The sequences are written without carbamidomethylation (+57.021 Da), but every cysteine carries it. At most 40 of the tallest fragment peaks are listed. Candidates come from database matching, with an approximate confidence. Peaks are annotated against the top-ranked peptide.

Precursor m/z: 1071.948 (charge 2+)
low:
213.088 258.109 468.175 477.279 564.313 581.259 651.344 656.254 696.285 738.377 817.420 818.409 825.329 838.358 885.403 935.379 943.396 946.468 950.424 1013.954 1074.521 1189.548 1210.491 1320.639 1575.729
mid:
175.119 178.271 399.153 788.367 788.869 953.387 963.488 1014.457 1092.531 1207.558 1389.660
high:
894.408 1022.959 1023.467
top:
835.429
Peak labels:
175.119 y1
213.088 internal-PD
258.109 b3
399.153 internal-GEPD
477.279 y4
564.313 y5
651.344 y6
656.254 b7
738.377 y7
788.367 y15-H3PO4++
788.869 y15-H3PO4++ M+1
817.420 y8-H2O
818.409 y8-NH3
835.429 y8
838.358 b9-H3PO4
894.408 y17-H3PO4++
943.396 y17++
946.468 y9-NH3
953.387 b10-H3PO4
963.488 y9
1022.959 precursor-H3PO4++
1023.467 precursor-H3PO4++ M+1
1074.521 y10-H2O
1092.531 y10
1189.548 y11-H2O
1207.558 y11
1210.491 b12-H3PO4
1320.639 y12
1389.660 y13-H3PO4
1575.729 y15-H3PO4
Peptide call: AGEPDGES(ph)LDEQPSSSSSKR
Confidence in the match: confident
Next best: none in contention
Modifications: phosphorylation on S8
Formula: C81H132N25O41P
Calculated monoisotopic mass: 2141.8750 Da
Matched intensity: 85%
Bonds covered: 12 of 19

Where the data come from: The study's record names Saccharomyces cerevisiae and Homo sapiens. The study asks how TORC1 controls dormant ribosomes held by the preservation factor Stm1 under rapamycin or nitrogen starvation, and whether TORC1 phosphorylates Stm1 on re-feeding; the mammalian ortholog SERBP1 is also studied. Conditions of this sample: extract: phosphopeptides (Fe(III)-IMAC enrichment). The instrument in this experiment was Orbitrap Fusion Lumos.